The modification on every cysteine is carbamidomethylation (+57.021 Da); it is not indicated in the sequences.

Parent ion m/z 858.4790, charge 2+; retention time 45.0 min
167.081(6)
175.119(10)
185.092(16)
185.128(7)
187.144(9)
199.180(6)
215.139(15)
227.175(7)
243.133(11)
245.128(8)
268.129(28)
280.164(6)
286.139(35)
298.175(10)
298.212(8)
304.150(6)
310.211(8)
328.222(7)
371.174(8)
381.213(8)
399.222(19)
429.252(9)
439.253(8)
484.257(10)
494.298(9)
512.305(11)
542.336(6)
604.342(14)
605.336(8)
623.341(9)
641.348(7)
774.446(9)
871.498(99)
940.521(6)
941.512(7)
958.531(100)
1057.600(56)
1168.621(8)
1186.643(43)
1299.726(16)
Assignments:
ion	m/z
y1	175.12
y5	604.34
y7	774.45
y8	871.50
y9	958.53
y10	1057.60
y11	1186.64
y12	1299.73
b3	304.15
y9-18	940.52
y9-17	941.51
y11-18	1168.62
b2-18	185.09
b3-18	286.14
b4-18	399.22
b5-18	512.31
b6-18	641.35
int(TL-28)	187.14
int(LL-28)	199.18
int(TL)	215.14
int(LL)	227.18
int(LE)	243.13
int(TLL-18)	310.21
int(TLL)	328.22
Possible peptides:
1. TTTLLEVSPGLSTLQR, near certain, 99%
Mods: none | Calculated monoisotopic mass: 1714.9465 Da | Species: Homo sapiens | Stretches of unproven order: G10-L11, S12-Q15

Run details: Sample from Homo sapiens. Peptides were fragmented with HCD.